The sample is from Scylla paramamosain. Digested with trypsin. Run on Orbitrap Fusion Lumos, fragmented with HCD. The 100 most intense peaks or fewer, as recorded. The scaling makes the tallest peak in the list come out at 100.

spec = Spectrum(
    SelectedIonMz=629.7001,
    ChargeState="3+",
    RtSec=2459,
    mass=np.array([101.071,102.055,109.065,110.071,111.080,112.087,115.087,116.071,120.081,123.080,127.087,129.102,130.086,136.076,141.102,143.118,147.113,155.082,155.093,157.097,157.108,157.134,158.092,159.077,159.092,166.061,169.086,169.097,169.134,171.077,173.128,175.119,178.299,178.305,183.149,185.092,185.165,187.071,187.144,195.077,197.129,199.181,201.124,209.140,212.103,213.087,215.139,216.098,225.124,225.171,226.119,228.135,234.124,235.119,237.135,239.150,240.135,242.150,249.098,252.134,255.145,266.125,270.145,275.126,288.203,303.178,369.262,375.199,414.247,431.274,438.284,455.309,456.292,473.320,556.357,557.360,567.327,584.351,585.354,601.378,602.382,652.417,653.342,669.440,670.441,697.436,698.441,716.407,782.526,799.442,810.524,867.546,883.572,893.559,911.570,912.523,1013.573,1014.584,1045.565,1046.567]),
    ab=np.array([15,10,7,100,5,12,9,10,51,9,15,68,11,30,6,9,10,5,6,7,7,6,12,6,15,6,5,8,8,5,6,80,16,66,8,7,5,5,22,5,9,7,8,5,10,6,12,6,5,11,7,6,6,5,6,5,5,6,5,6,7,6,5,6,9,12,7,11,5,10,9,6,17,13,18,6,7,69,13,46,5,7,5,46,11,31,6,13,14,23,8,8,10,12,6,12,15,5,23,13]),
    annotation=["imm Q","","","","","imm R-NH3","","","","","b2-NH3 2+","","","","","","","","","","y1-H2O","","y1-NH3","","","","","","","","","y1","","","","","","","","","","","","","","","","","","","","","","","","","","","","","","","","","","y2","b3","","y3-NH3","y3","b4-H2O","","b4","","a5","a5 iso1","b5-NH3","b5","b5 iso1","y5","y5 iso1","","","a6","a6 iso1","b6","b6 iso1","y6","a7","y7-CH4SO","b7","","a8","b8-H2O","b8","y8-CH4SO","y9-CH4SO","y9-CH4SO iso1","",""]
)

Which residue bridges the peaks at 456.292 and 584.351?
The observed gap, 128.059, agrees with the residue mass of glutamine (Q), 128.059.

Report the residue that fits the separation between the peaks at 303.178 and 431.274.
The gap equals 128.096 and corresponds to lysine (K), which has a residue mass of 128.095.

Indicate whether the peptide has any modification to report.
Yes. What should be reported: oxidation on M10.

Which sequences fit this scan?
RIVSQLLTLM[+15.9949]DGLKQR
Conf.: 99%

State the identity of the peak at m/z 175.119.
Ion y1 is the peak at m/z 175.119: the last residue (R), charge 1+.